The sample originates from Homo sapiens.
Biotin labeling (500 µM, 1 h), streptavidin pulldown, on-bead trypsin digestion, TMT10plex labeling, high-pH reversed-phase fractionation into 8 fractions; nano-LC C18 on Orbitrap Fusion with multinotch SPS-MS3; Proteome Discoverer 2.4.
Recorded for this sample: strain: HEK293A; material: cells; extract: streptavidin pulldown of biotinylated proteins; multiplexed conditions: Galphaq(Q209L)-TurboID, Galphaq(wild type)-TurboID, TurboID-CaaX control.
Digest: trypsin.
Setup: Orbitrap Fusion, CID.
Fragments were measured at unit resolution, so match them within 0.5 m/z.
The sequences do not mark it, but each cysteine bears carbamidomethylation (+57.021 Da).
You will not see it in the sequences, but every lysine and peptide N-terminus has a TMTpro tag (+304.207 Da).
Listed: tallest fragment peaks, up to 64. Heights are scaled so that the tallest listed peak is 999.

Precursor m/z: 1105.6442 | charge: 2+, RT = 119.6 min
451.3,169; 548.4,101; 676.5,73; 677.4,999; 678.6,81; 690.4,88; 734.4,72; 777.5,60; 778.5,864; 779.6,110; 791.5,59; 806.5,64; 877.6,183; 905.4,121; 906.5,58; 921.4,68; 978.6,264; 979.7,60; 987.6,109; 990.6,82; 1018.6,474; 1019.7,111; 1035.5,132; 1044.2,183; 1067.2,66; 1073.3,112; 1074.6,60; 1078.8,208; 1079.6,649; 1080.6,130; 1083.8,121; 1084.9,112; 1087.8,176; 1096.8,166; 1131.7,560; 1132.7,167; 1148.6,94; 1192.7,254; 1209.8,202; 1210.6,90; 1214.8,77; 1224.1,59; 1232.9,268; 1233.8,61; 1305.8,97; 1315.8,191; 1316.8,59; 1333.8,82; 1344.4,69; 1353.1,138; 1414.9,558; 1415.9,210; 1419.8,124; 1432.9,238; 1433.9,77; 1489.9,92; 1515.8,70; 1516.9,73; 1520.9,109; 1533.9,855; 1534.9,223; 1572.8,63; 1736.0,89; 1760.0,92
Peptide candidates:
  GISQTNLITTVTPEK - high, 99%
Chemical formula: C85[13C]14H170N20[15N]4O31
Calculated monoisotopic mass: 2209.2815 Da
Error: -3.5 ppm
Explained intensity: 78%
Cleavages seen: 11 of 14
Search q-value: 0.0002
Protein match: Band 4.1-like protein 3 (EPB41L3, Q9Y2J2)
Position in protein: 458-472
Protein's organism: Homo sapiens
Order not fixed by the main ion series: G1-I2, S3-Q4, P13-E14
Peak assignments:
451.3,169 y1; 548.4,101 ?; 676.5,73 ?; 677.4,999 y3; 678.6,81 y3 M+1; 690.4,88 b4; 734.4,72 ?; 777.5,60 ?; 778.5,864 y4; 779.6,110 y4 M+1; 791.5,59 b5; 806.5,64 ?; 877.6,183 y5; 905.4,121 b6; 906.5,58 b6 M+1; 921.4,68 ?; 978.6,264 y6; 979.7,60 y6 M+1; 987.6,109 ?; 990.6,82 a7; 1018.6,474 b7; 1019.7,111 b7 M+1; 1035.5,132 ?; 1044.2,183 ?; 1067.2,66 ?; 1073.3,112 ?; 1074.6,60 ?; 1078.8,208 ?; 1079.6,649 y7; 1080.6,130 y7 M+1; 1083.8,121 ?; 1084.9,112 ?; 1087.8,176 ?; 1096.8,166 prec-H2O^2; 1131.7,560 b8; 1132.7,167 b8 M+1; 1148.6,94 ?; 1192.7,254 y8; 1209.8,202 ?; 1210.6,90 ?; 1214.8,77 b9-H2O; 1224.1,59 ?; 1232.9,268 b9; 1233.8,61 b9 M+1; 1305.8,97 y9; 1315.8,191 b10-H2O; 1316.8,59 ?; 1333.8,82 b10; 1344.4,69 ?; 1353.1,138 ?; 1414.9,558 b11-H2O; 1415.9,210 b11-H2O M+1; 1419.8,124 y10; 1432.9,238 b11; 1433.9,77 b11 M+1; 1489.9,92 ?; 1515.8,70 b12-H2O; 1516.9,73 b12-NH3; 1520.9,109 y11; 1533.9,855 b12; 1534.9,223 b12 M+1; 1572.8,63 ?; 1736.0,89 y13; 1760.0,92 b14